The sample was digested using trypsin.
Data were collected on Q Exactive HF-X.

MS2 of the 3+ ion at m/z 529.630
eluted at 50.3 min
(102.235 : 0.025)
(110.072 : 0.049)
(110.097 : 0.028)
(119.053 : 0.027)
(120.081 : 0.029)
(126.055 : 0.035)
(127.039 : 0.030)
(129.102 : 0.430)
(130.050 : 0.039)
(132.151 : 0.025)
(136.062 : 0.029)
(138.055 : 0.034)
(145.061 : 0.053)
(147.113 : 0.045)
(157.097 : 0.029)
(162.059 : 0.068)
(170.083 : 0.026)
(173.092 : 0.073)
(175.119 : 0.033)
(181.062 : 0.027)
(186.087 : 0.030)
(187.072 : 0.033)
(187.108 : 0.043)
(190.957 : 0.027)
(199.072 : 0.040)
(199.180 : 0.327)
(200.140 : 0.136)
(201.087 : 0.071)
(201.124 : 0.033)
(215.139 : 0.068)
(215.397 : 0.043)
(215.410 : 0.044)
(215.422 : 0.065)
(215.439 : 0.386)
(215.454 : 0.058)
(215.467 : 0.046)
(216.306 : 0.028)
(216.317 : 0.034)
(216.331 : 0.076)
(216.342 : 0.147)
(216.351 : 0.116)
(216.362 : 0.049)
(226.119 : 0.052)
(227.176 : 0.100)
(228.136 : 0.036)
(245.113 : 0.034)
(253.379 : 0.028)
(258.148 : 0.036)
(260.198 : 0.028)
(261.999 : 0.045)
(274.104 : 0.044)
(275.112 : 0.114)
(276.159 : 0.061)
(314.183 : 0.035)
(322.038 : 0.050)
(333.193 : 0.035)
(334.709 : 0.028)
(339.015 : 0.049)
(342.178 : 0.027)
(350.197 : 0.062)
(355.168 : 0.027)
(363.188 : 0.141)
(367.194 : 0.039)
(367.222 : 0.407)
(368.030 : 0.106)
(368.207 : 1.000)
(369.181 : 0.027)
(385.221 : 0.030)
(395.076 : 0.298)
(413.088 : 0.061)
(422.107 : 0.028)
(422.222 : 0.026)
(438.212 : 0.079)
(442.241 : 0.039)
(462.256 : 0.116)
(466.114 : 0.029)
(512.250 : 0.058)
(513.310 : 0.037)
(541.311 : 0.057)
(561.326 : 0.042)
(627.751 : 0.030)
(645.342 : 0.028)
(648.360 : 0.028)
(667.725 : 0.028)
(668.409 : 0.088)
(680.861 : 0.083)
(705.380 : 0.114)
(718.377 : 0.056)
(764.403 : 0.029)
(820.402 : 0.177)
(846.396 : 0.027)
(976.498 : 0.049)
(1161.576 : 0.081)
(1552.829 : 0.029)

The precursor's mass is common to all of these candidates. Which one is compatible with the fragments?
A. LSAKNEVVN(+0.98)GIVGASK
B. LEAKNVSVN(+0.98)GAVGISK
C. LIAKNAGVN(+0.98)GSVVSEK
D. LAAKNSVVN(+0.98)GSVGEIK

Best fit: C

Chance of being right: 99%
Marked peaks: y1-H2O 129.102, y1 147.113, y3-H2O^2+ 173.092, a2 199.180, b2 227.176, AGV internal 228.136, y2-H2O 258.148, y2 276.159, AKN internal 314.183, b7^2+ 334.709, NAGV internal 342.178, y3 363.188, AKNA internal 385.221, y4 462.256, y5 561.326, y13^2+ 645.342, y6 648.360, b7 668.409, y14^2+ 680.861, y7 705.380, y8 820.402, y10 976.498, y12 1161.576